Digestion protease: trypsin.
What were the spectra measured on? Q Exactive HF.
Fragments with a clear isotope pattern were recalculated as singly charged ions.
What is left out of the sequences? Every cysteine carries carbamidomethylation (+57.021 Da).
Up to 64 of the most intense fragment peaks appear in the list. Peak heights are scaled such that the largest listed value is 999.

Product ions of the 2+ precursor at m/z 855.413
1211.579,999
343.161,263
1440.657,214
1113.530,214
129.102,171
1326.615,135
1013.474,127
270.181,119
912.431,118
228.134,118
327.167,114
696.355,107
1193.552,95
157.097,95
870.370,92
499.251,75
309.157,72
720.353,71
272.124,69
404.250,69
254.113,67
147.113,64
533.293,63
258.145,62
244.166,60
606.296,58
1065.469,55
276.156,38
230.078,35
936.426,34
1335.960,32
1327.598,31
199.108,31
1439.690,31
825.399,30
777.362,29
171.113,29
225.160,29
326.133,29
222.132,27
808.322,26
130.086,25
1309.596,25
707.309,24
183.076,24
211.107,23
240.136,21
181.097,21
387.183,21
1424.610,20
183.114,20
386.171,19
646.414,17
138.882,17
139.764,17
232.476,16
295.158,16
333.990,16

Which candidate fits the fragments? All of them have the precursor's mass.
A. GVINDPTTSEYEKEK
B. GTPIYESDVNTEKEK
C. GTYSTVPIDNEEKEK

Choose A, GVINDPTTSEYEKEK.

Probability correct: 99%
Assigned peaks: 129.102 [a2]; 130.086 [y1-NH3]; 147.113 [y1]; 157.097 [b2]; 171.113 [int(PT-CO)]; 181.097 [int(PT-H2O)]; 199.108 [int(PT)]; 228.134 [int(IN)]; 230.078 [int(ND)]; 258.145 [y2-H2O]; 270.181 [b3]; 276.156 [y2]; 343.161 [int(IND)]; 404.250 [y3]; 499.251 [b5]; 533.293 [y4]; 606.296 [y10++]; 696.355 [y5]; 825.399 [y6]; 912.431 [y7]; 1013.474 [y8]; 1211.579 [y10]; 1326.615 [y11]; 1440.657 [y12]